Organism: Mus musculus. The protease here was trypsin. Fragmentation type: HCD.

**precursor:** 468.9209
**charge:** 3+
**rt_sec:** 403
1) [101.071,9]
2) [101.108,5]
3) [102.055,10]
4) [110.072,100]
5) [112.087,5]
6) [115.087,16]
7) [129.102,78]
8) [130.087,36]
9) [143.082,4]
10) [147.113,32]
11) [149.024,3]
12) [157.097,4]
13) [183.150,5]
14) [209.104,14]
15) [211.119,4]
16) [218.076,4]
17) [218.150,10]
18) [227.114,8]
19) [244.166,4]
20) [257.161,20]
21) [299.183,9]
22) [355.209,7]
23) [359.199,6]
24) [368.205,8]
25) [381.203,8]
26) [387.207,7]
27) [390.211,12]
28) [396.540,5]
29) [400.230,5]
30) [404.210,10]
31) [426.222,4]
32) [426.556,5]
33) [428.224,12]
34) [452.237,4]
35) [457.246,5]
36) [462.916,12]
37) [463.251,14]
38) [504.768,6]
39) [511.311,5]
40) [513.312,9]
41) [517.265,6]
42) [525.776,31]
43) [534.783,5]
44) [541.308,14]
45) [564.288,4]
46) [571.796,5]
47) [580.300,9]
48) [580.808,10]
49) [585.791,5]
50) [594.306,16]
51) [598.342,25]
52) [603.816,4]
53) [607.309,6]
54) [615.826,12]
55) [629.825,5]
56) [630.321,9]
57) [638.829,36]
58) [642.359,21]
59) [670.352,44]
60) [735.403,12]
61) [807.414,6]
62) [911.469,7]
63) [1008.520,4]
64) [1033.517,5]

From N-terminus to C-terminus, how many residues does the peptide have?
12 residues.

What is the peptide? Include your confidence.
1. AARELEHSRHAK (confident)

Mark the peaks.
147.113 [y1], 218.150 [y2], 355.209 [y3], 511.311 [y4], 598.342 [y5], 735.403 [y6], 368.205 [y6++], 143.082 [b2], 299.183 [b3], 428.224 [b4], 541.308 [b5], 670.352 [b6], 807.414 [b7], 404.210 [b7++], 525.776 [b9++], 594.306 [b10++], 629.825 [b11++], 129.102 [y1-H2O], 130.087 [y1-NH3], 359.199 [y6-H2O++], 1033.517 [b9-NH3], 517.265 [b9-NH3++], 585.791 [b10-NH3++], 115.087 [a2], 400.230 [a4], 513.312 [a5], 642.359 [a6], 462.916 [parent-H2O+++], 209.104 [int HA], 381.203 [int HSR], 452.237 [int SRHA], 101.108 [Imm-K], 102.055 [Imm-E], 110.072 [Imm-H], 112.087 [Imm-R-NH3], 463.251 [parent-H2O+++ M+1]

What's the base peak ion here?
m/z 110.072 is assigned as Imm-H, that is, the immonium ion of histidine.

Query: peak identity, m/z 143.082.
m/z 143.082 is assigned as b2, that is, the first 2 residues (AA), charge 1+.

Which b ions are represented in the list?
b2, b3, b4, b5, b6, b7, b9, b10 and b11.